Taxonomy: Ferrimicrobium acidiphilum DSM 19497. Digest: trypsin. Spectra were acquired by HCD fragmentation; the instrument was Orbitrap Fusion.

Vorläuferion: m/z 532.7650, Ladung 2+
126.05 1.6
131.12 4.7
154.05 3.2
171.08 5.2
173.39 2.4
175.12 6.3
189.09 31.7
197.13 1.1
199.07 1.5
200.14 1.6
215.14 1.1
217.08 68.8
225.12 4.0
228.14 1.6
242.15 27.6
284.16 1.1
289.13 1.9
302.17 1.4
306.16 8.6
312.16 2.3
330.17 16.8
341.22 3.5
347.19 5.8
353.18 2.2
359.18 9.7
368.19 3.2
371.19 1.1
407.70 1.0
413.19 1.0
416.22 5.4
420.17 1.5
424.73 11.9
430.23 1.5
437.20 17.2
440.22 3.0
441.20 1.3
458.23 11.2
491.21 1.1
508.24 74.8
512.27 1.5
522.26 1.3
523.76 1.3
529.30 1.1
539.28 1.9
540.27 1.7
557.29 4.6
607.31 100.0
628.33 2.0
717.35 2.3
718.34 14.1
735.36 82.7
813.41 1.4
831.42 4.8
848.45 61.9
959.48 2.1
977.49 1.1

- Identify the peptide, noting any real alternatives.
  SELQVAMMR 99%

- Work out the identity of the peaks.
  175.12 y(1)
189.09 a(2)
199.07 b(2)-H2O
200.14 internal QV-CO
217.08 b(2)
228.14 internal QV
242.15 internal LQ
289.13 y(2)-NH3
302.17 a(3)
306.16 y(2)
312.16 b(3)-H2O
330.17 b(3)
341.22 internal LQV
353.18 internal ELQ-H2O
368.19 y(6)²⁺
371.19 internal ELQ
416.22 y(7)-NH3²⁺
420.17 y(3)-NH3
424.73 y(7)²⁺
430.23 a(4)
437.20 y(3)
440.22 b(4)-H2O
441.20 b(4)-NH3
458.23 b(4)
491.21 y(4)-NH3
508.24 y(4)
523.76 precursor-H2O²⁺
529.30 a(5)
539.28 b(5)-H2O
540.27 b(5)-NH3
557.29 b(5)
607.31 y(5)
628.33 b(6)
718.34 y(6)-NH3
735.36 y(6)
831.42 y(7)-NH3
848.45 y(7)
959.48 y(8)-H2O
977.49 y(8)

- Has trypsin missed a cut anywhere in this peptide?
  No site was missed.

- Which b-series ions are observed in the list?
  b2, b3, b4, b5 and b6.